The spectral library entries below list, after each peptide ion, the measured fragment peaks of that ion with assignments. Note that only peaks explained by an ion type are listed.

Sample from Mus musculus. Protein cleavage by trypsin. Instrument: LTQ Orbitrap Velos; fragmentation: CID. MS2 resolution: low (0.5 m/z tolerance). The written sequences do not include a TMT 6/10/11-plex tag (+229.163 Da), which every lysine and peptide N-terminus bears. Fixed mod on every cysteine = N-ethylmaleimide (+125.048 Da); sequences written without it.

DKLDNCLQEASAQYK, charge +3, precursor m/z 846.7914
m/z 376.20 I 12 "y1"; m/z 465.77 I 23 "b4^2"
m/z 539.31 I 14 "y2"; m/z 667.43 I 21 "y3"
m/z 693.34 I 12 "b7^2"; m/z 721.42 I 13 "y4-NH3"
m/z 738.51 I 17 "y4"; m/z 757.53 I 70 "b8^2"
m/z 822.26 I 35 "b9^2"; m/z 825.35 I 100 "y5"
m/z 826.34 I 40 "y5 isotope"; m/z 857.55 I 42 "b10^2"
m/z 896.58 I 14 "y6"; m/z 900.90 I 29 "b11^2"
m/z 936.65 I 17 "b12^2"; m/z 1000.63 I 21 "b13^2"
m/z 1025.47 I 20 "y7"
Confidence: 99%

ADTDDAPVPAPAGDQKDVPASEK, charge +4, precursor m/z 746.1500
m/z 380.75 I 3 "y5^2"; m/z 508.02 I 10 "b8^2"
m/z 592.37 I 3 "y3"; m/z 600.93 I 11 "y13^3"
m/z 632.30 I 6 "b4"; m/z 656.92 I 62 "y15^3"
m/z 722.21 I 22 "y17^3"; m/z 760.38 I 10 "y5"
m/z 761.28 I 3 "y5 isotope"; m/z 818.39 I 15 "b6"
m/z 819.35 I 6 "b6 isotope"; m/z 900.35 I 11 "y13^2"
m/z 984.79 I 100 "y15^2"; m/z 995.51 I 11 "b16-H2O^2"
m/z 1014.49 I 29 "b8"; m/z 1015.47 I 16 "b8 isotope"
m/z 1182.51 I 3 "b10"
Confidence: 99%

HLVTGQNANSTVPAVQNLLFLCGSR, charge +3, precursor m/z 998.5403
m/z 526.10 I 16 "b8^2"; m/z 579.37 I 10 "b3"
m/z 583.11 I 23 "b9^2"; m/z 626.46 I 10 "b10^2"
m/z 660.28 I 20 "y5"; m/z 676.97 I 8 "b11^2"
m/z 717.39 I 75 "b12-H2O^2"; m/z 726.69 I 30 "b12^2"
m/z 772.09 I 61 "y13^2"; m/z 807.27 I 10 "y6"
m/z 920.52 I 15 "y7"; m/z 1037.90 I 15 "b18^2"
m/z 1094.40 I 32 "b19^2"; m/z 1147.62 I 12 "y9"
m/z 1164.65 I 8 "b9"; m/z 1167.97 I 37 "b20^2"
m/z 1224.18 I 12 "b21^2"; m/z 1275.63 I 7 "y10"
m/z 1451.76 I 37 "b12"; m/z 1452.69 I 21 "b12 isotope"
m/z 1542.73 I 88 "y13"; m/z 1543.78 I 100 "y13 isotope"
Confidence: 99%